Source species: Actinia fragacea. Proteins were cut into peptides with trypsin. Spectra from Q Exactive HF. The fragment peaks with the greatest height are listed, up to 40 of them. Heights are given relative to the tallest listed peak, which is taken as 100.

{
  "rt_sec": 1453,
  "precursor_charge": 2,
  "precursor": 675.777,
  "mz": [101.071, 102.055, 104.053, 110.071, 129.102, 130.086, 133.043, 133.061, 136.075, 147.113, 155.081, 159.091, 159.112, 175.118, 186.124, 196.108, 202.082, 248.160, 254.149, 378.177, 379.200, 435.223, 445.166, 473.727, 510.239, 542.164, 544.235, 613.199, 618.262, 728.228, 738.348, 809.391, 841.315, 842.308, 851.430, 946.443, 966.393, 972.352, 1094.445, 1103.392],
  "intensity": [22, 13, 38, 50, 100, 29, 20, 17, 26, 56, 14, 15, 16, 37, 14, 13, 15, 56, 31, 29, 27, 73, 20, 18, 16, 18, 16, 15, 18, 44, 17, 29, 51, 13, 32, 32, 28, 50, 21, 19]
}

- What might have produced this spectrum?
  DC[Carbamidomethyl]EHADIMMTK, probability 99%

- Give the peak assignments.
  y1 = 147.113; y2 = 248.160; y3 = 379.200; y4 = 510.239; y6 = 738.348; y7 = 809.391; y8 = 946.443; y8++ = 473.727; y10++ = 618.262; b4 = 542.164; b5 = 613.199; b6 = 728.228; b7 = 841.315; b8 = 972.352; b9 = 1103.392; y1-H2O = 129.102; y1-NH3 = 130.086; imm E = 102.055; imm M = 104.053; imm H = 110.071; imm C(cam) = 133.043

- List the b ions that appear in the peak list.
  b4, b5, b6, b7, b8 and b9.

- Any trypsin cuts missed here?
  No.

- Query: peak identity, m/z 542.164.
  The peak at m/z 542.164 comes from b4, that is, the first 4 residues (DCEH), charge 1+.